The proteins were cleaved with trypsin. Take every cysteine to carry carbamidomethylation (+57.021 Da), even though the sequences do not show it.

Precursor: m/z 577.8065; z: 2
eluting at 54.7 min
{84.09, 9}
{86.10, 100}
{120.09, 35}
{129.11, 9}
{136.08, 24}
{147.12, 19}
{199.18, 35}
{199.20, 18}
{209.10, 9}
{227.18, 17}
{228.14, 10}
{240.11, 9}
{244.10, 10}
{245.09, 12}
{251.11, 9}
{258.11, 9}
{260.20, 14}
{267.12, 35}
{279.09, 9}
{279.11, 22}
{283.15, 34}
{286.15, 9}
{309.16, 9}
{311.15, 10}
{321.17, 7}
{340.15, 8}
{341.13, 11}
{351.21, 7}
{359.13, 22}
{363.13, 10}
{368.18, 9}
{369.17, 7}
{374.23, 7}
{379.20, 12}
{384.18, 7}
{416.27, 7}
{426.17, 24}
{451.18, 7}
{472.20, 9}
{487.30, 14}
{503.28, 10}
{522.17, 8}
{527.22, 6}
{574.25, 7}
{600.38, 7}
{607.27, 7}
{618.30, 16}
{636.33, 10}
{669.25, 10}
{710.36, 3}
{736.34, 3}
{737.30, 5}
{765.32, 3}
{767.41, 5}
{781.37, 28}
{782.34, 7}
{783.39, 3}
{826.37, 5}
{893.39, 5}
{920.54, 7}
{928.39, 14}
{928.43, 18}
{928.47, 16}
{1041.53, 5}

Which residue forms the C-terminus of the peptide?
Lysine (K)

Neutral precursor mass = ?
The expression (m/z − 1.00728) × 2 evaluates to 1153.598 Da.

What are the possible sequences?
{"IIFYDENLK": 0.99}

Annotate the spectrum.
147.12 is y1, 199.18 is a2, 227.18 is b2, 260.20 is y2, 374.23 is b3, 503.28 is y4, 618.30 is y5, 781.37 is b6, 928.43 is y7, 1041.53 is y8

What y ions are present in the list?
y1, y2, y4, y5, y7 and y8.

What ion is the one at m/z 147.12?
What appears at m/z 147.12 is y1, namely the last residue (K), charge 1+.